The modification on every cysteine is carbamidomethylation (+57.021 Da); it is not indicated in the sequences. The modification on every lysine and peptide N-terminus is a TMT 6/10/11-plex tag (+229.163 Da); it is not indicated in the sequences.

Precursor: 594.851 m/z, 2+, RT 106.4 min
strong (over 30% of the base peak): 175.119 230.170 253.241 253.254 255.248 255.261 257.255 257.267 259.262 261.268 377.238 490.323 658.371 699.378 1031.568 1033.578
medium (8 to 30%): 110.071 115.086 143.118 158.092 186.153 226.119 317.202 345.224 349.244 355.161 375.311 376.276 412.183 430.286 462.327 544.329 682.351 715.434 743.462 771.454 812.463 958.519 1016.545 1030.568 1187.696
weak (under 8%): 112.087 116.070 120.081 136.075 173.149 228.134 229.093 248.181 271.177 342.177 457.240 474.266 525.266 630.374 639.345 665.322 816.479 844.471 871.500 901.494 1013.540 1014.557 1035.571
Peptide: FLPQEGIR (confident)
Mods: only the fixed ones; Bond coverage: 6 of 7; Taxon: Mytilus galloprovincialis; Precursor neutral mass: 1187.687 Da; Termini: one end was not made by the enzyme; Order not shown by the fragments: P3-Q4
Labelled peaks: 112.087 (Imm-R-NH3), 120.081 (Imm-F), 158.092 (y1-NH3), 175.119 (y1), 230.170 (whole tag), 271.177 (y2-NH3), 345.224 (y3), 349.244 (a1), 355.161 (PQE internal), 377.238 (b1), 412.183 (PQEG internal), 457.240 (y4-NH3), 462.327 (a2), 474.266 (y4), 490.323 (b2), 525.266 (PQEGI internal), 682.351 (y6-NH3), 699.378 (y6), 715.434 (b4), 812.463 (y7), 816.479 (a5), 844.471 (b5), 901.494 (b6)

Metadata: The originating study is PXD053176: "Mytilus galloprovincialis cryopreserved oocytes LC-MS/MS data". Taxon: Mytilus galloprovincialis. Sample conditions: material: oocytes; multiplexed conditions: seawater control, DMSO 1.5 M, ethylene glycol 1.5 M, each cryoprotectant with flash freezing or monitored slow freezing; fraction: 5. The protein sample was treated with trypsin for digestion. Data acquired on LTQ Orbitrap Elite.